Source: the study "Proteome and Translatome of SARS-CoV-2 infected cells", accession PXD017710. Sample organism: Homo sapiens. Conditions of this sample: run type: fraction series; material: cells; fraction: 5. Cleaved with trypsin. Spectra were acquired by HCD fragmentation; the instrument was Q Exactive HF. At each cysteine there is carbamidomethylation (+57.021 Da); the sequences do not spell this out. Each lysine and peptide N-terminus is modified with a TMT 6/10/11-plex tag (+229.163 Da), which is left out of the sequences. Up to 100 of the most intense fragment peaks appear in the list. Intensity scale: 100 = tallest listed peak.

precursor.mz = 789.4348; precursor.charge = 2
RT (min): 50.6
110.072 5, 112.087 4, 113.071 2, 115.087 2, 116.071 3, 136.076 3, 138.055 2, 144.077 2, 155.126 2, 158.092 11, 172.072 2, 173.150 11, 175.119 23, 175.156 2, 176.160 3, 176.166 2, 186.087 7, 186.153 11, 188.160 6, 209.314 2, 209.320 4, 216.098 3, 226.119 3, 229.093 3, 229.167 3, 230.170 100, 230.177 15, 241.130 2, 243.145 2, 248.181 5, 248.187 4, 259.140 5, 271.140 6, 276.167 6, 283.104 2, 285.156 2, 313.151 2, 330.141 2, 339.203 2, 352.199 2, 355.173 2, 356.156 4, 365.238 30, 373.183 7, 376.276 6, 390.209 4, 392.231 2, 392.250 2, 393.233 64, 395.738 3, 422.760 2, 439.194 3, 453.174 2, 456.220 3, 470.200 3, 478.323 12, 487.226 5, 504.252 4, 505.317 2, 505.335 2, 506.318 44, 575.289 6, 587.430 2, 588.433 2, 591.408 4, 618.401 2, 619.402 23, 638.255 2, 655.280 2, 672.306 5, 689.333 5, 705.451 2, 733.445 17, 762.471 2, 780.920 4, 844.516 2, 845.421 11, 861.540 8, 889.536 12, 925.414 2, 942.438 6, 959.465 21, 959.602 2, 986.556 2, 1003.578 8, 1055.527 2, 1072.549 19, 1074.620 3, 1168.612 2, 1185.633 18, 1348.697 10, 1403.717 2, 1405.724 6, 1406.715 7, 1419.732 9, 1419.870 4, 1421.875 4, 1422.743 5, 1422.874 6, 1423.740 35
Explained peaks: 175.119 y1 +R, 276.167 y2 +T, 390.209 y3 +N, 504.252 y4 +N, 575.289 y5 +A, 689.333 y6 +N, 845.421 y8 +GV, 959.465 y9 +N, 1072.549 y10 +I, 1185.633 y11 +L, 393.233 b1 +Y, 506.318 b2 +L, 619.402 b3 +I, 733.445 b4 +N, 889.536 b6 +GV, 1003.578 b7 +N, 1074.620 b8 +A, 158.092 y1-17, 259.140 y2-17, 373.183 y3-17, 487.226 y4-17, 672.306 y6-17, 942.438 y9-17, 1055.527 y10-17, 1168.612 y11-17, 986.556 b7-17, 365.238 a1, 478.323 a2, 591.408 a3, 705.451 a4, 861.540 a6, 780.920 precursor-17(2+), 144.077 int(NG-28), 172.072 int(NG), 186.087 int(NA), 216.098 int(NT), 229.093 int(NN), 271.140 int(NGV), 285.156 int(ING), 330.141 int(NNT), 112.087 Imm-R-17, 136.076 Imm-Y, 230.170 intact tag
Candidates:
- YLINGVNANNTR [99%]
Modified residues: only the fixed ones | Calculated monoisotopic mass: 1576.8524 Da | Mass error: +1.6 ppm | Intensity explained: 69% | Bond coverage: 10 of 11 | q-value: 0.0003 | Organism: Homo sapiens | Measured neutral mass: 1576.855 Da | Residues the ladder does not order: G5-V6